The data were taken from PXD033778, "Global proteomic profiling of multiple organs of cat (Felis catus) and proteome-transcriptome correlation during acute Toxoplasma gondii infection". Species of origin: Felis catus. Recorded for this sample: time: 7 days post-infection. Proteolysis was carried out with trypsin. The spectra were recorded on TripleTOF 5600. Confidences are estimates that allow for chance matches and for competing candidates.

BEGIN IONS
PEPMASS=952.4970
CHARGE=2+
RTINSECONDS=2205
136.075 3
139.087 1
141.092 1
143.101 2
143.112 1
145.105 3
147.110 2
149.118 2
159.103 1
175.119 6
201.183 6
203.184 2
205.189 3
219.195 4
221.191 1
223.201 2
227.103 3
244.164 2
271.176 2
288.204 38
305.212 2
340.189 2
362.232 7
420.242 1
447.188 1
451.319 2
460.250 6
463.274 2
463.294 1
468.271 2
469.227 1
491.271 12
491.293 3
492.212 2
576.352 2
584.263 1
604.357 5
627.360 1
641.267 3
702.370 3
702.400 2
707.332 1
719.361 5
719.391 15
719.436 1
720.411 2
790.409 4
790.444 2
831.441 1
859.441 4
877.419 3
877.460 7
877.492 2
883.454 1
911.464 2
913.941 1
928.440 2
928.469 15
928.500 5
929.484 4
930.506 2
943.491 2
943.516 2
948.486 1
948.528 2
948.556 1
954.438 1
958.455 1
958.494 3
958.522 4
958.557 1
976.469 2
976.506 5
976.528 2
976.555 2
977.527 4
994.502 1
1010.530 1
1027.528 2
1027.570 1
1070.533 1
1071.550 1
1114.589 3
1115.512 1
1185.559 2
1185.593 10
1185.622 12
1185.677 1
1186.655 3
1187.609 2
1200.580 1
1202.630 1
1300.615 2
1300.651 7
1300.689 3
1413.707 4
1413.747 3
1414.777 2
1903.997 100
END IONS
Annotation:
y1 +R: 175.119
y2 +L: 288.204
y4 +GD: 460.250
y6 +LE: 702.370
y8 +PE: 928.469
y9 +V: 1027.528
y10 +S: 1114.589
y11 +A: 1185.622
y12 +D: 1300.651
y13 +I: 1413.707
b1 +(+304.21)-G: 362.232
b2 +E: 491.271
b3 +I: 604.357
b4 +D: 719.391
b5 +A: 790.409
b6 +S: 877.460
b7 +V: 976.528
b9 +PE: 1202.630
y2-17: 271.176
y8-17: 911.464
y9-17: 1010.530
b6-18: 859.441
b7-18: 958.522
a2: 463.274
a7: 948.528
p-18(2+): 943.491
p: 1903.997
int(PEL): 340.189
int(PELE): 469.227
tag ion: 305.212
Putative peptide: (+304.21)-GEIDASVPELEGDLR (prob. 99%)
Modified residues: an iTRAQ 8-plex tag on the N-terminus; Calculated monoisotopic mass: 1902.9841 Da; Share of listed intensity explained: 64%; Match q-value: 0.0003; Protein match: AHNAK nucleoprotein (AHNAK, A0ABI8ARF9); Species: Felis catus; Neutral mass: 1902.979 Da